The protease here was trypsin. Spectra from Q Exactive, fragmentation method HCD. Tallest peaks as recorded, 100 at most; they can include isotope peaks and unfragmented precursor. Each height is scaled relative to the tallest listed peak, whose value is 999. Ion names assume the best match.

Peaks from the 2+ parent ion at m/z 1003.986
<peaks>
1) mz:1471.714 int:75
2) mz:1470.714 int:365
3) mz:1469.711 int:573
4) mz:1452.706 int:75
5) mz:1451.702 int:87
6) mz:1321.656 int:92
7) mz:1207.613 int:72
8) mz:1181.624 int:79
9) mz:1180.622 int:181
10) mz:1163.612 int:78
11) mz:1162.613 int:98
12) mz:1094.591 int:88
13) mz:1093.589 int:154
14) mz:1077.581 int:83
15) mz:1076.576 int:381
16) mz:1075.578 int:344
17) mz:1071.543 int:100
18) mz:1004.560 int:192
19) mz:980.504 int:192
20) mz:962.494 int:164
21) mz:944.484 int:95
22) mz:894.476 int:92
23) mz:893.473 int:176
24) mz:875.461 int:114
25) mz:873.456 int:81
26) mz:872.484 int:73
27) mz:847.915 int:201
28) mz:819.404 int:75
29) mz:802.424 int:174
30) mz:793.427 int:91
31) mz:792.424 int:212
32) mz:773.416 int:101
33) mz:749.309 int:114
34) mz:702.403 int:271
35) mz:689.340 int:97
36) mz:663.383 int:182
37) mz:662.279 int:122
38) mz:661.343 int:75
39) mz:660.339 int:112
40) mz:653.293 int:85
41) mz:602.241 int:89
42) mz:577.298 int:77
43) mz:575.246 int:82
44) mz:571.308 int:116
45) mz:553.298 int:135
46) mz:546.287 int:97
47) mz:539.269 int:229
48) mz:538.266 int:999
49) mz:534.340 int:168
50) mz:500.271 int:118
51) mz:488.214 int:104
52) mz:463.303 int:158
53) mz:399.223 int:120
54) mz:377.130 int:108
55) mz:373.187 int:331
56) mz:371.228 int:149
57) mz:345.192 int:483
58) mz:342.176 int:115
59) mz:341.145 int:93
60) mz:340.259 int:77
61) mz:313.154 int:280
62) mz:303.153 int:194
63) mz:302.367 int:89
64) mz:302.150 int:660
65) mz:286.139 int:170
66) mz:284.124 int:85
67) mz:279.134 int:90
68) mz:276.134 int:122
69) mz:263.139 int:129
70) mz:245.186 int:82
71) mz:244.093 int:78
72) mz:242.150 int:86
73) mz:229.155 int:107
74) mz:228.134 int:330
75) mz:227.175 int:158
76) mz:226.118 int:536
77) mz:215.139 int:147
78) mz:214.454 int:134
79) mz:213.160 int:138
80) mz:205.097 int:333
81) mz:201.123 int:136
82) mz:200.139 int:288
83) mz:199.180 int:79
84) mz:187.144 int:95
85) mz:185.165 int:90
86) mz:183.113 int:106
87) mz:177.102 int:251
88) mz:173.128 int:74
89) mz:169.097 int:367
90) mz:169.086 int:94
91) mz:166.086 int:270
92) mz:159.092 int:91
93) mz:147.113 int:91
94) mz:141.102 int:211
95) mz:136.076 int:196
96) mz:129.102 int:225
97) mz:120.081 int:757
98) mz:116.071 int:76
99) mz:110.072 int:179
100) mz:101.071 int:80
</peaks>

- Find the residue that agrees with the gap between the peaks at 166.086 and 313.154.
  Peak-to-peak difference 147.068; matches phenylalanine (F), residue mass 147.068.

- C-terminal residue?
  That is phenylalanine (F).

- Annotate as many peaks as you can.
  166.086 y1, 313.154 y2, 538.266 y5, 653.293 y6, 213.160 b2, 463.303 b4, 534.340 b5, 663.383 b6, 792.424 b7, 893.473 b8, 980.504 b9, 1093.589 b10, 1180.622 b11, 1469.711 b14, 819.404 b16++, 847.915 b17++, 875.461 b8-H2O, 962.494 b9-H2O, 1075.578 b10-H2O, 1162.613 b11-H2O, 1451.702 b14-H2O, 185.165 a2, 226.118 internal PAG, 276.134 internal AGF, 284.124 internal DPA, 341.145 internal DPAG, 373.187 internal PAGF, 377.130 internal SSSD, 110.072 Imm-H, 120.081 Imm-F, 539.269 y5 M+1, 793.427 b7 M+1, 894.476 b8 M+1, 1076.576 b10-H2O M+1, 1077.581 b10-H2O M+2, 1094.591 b10 M+1, 1163.612 b11-H2O M+1, 1181.624 b11 M+1, 1452.706 b14-H2O M+1, 1470.714 b14 M+1, 1471.714 b14 M+2

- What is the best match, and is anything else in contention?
  VLIHAEETSLSSSDPAGFF
How sure: confident

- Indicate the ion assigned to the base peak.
  What appears at m/z 538.266 is y5, namely the last 5 residues (PAGFF), charge 1+.

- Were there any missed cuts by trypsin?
  No missed cleavages.

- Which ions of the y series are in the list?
  y1, y2, y5 and y6.